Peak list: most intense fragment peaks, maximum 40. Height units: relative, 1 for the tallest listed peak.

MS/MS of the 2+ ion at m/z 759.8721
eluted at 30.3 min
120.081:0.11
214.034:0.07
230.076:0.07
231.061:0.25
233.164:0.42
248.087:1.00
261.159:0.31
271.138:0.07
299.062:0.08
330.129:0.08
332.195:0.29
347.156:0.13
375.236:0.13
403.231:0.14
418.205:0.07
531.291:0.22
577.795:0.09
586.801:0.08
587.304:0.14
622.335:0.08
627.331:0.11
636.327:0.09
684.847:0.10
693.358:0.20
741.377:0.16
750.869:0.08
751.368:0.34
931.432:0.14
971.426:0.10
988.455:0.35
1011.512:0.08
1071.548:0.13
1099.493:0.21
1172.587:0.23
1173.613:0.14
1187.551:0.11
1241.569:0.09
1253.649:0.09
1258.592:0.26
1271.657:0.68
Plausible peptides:
#1 FIAAQGPKQ[Deamidated]ETVND, 0.99
Modified residues: deamidation on Q9
Chemical formula: C66H103N17O24
Calculated monoisotopic mass: 1517.7362 Da
Mass error: -4.3 ppm
Intensity explained: 89%
Bonds covered: 9 of 13
Source protein: Receptor-type tyrosine-protein phosphatase epsilon (PTPRE, P23469)
Position in protein: 204-217
Residues the ladder does not order: F1-I2, P7-E10
Peak annotations:
120.081:0.11 <imm. F>
214.034:0.07 <?>
230.076:0.07 <y2-H2O>
231.061:0.25 <y2-NH3>
233.164:0.42 <a2>
248.087:1.00 <y2>
261.159:0.31 <b2>
271.138:0.07 <int AAQ>
299.062:0.08 <?>
330.129:0.08 <y3-NH3>
332.195:0.29 <b3>
347.156:0.13 <y3>
375.236:0.13 <a4>
403.231:0.14 <b4>
418.205:0.07 <?>
531.291:0.22 <b5>
577.795:0.09 <b11-H2O++>
586.801:0.08 <b11++>
587.304:0.14 <?>
622.335:0.08 <?>
627.331:0.11 <b12-H2O++>
636.327:0.09 <b12++>
684.847:0.10 <b13-NH3++>
693.358:0.20 <b13++>
741.377:0.16 <?>
750.869:0.08 <precursor-H2O++>
751.368:0.34 <precursor-NH3++>
931.432:0.14 <y8>
971.426:0.10 <y9-NH3>
988.455:0.35 <y9>
1011.512:0.08 <?>
1071.548:0.13 <b10>
1099.493:0.21 <y10-NH3>
1172.587:0.23 <b11>
1173.613:0.14 <?>
1187.551:0.11 <y11>
1241.569:0.09 <y12-NH3>
1253.649:0.09 <b12-H2O>
1258.592:0.26 <y12>
1271.657:0.68 <b12>

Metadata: Sampled organism(s): Homo sapiens. Fragmentation was carried out by HCD.